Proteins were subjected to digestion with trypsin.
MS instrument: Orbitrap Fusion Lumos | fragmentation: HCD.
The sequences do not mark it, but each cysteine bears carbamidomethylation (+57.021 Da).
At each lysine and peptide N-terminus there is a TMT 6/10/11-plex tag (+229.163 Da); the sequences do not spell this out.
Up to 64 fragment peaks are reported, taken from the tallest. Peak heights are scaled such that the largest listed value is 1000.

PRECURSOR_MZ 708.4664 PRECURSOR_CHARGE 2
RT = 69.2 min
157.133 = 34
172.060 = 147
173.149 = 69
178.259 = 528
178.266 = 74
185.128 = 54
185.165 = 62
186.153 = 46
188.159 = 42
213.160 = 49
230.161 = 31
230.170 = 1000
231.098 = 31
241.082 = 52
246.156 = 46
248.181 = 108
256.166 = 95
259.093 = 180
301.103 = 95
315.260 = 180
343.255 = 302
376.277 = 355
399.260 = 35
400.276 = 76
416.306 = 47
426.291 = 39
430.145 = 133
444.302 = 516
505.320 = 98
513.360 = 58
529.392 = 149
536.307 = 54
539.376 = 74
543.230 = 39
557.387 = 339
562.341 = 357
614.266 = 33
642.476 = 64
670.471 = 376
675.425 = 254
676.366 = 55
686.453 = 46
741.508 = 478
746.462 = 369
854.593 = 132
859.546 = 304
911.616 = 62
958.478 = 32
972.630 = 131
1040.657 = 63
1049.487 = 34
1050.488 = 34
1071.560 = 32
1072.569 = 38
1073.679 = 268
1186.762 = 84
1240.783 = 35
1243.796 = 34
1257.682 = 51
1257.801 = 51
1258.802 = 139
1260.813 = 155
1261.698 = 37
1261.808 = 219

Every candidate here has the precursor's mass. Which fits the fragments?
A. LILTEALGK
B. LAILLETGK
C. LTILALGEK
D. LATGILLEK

C. Series b and y, matched ions: 6 for A, 4 for B, 16 for C and 6 for D.

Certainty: 99%
Labelled peaks:
m/z 157.133: internal LA-CO
m/z 185.128: internal LA
m/z 230.170: cleaved tag
m/z 315.260: a1
m/z 343.255: b1
m/z 376.277: y1
m/z 399.260: internal TILA
m/z 416.306: a2
m/z 426.291: b2-H2O
m/z 444.302: b2
m/z 505.320: y2
m/z 529.392: a3
m/z 539.376: b3-H2O
m/z 557.387: b3
m/z 562.341: y3
m/z 642.476: a4
m/z 670.471: b4
m/z 675.425: y4
m/z 741.508: b5
m/z 746.462: y5
m/z 854.593: b6
m/z 859.546: y6
m/z 911.616: b7
m/z 972.630: y7
m/z 1040.657: b8
m/z 1073.679: y8